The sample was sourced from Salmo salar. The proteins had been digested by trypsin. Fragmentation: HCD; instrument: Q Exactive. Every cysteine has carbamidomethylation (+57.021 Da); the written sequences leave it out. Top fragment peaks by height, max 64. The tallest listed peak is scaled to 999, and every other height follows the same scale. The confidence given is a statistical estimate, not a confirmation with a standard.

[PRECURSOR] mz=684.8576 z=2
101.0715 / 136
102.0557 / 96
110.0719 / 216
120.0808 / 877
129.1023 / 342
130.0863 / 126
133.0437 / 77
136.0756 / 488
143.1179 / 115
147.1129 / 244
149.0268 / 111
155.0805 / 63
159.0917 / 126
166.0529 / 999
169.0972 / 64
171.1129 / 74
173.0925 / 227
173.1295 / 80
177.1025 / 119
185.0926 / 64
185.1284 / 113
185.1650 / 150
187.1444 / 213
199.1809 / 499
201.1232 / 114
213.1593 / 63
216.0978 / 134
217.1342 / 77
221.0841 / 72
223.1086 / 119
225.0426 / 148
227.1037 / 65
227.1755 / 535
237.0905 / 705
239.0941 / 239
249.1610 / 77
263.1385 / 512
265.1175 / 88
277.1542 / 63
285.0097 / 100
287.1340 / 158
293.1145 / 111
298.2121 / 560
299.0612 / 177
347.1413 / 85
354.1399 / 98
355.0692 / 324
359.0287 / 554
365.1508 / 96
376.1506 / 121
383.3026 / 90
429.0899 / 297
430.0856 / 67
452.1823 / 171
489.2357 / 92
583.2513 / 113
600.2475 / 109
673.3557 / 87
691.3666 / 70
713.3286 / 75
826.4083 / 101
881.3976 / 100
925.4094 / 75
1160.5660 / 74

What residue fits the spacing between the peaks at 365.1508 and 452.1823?
A gap of 87.0315 fits serine (S), residue mass 87.0320.

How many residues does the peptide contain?
Peptide length = 12 residues.

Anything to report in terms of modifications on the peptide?
Yes; oxidation on M12.

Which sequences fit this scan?
LLALYETISQAM(+15.99) [99%]

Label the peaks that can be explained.
166.05  y1
237.09  y2
365.15  y3
452.18  y4
227.18  b2
298.21  b3
173.09  y2-CH4SO
347.14  y3-H2O
199.18  a2
287.13  int SQA
101.07  imm Q
102.06  imm E
136.08  imm Y

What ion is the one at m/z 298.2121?
The signal at m/z 298.2121 is annotated b3: the first 3 residues (LLA), charge 1+.

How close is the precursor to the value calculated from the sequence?
The error is 0.0 ppm relative to the theoretical m/z of 684.8576.